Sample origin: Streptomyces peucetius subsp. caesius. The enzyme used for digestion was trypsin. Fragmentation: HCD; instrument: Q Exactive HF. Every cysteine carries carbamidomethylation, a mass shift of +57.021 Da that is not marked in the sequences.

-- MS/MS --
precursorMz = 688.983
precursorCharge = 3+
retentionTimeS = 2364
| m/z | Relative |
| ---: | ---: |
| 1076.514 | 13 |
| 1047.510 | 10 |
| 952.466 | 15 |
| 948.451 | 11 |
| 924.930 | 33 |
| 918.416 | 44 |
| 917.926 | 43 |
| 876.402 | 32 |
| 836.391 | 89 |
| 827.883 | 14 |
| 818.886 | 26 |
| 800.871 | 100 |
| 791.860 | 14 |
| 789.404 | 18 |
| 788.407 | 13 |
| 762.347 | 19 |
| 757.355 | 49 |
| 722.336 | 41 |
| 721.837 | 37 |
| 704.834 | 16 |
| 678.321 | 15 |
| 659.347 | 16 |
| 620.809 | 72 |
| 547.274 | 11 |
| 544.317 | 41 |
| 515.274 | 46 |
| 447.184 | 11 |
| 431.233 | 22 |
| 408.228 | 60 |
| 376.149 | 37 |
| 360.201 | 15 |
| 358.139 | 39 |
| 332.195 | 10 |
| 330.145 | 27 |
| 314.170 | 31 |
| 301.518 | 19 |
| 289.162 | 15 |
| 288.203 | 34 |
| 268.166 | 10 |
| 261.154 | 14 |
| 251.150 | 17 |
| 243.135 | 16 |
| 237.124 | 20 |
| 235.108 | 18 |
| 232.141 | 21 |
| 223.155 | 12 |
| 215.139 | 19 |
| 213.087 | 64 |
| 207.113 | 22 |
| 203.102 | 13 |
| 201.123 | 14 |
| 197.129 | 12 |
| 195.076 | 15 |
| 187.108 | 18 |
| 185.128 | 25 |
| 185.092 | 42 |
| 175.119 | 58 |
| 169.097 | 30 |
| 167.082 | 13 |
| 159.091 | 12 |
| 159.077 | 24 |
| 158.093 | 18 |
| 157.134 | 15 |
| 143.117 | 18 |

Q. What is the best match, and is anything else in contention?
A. ETYASASDFYDRDIAAGGR
P(correct): 99%

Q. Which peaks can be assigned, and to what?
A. y1 (175.119); y2 (232.141); y3 (289.162); y4 (360.201); y5 (431.233); y6 (544.317); y7 (659.347); y8²⁺ (408.228); y10²⁺ (547.274); y11²⁺ (620.809); y12²⁺ (678.321); y13²⁺ (721.837); y14²⁺ (757.355); y15²⁺ (800.871); y16²⁺ (836.391); y17²⁺ (917.926); y1-NH3 (158.093); y10-NH3 (1076.514); y15-H2O²⁺ (791.860); y16-NH3²⁺ (827.883); b2-H2O (213.087); b3-H2O (376.149); b4-H2O (447.184); a2 (203.102); internal-IA-CO (157.134); internal-AS (159.077); internal-IA (185.128); internal-YA-CO (207.113); internal-YA (235.108); y13²⁺ 13C (722.336)

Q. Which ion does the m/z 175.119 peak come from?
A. The peak at m/z 175.119 is the ion y1, which here means the last residue (R), charge 1+.

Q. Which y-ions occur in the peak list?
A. y1, y2, y3, y4, y5, y6, y7, y8, y10, y11, y12, y13, y14, y15, y16 and y17.

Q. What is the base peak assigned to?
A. The signal at m/z 800.871 is annotated y15²⁺: the last 15 residues (SASDFYDRDIAAGGR), charge 2+.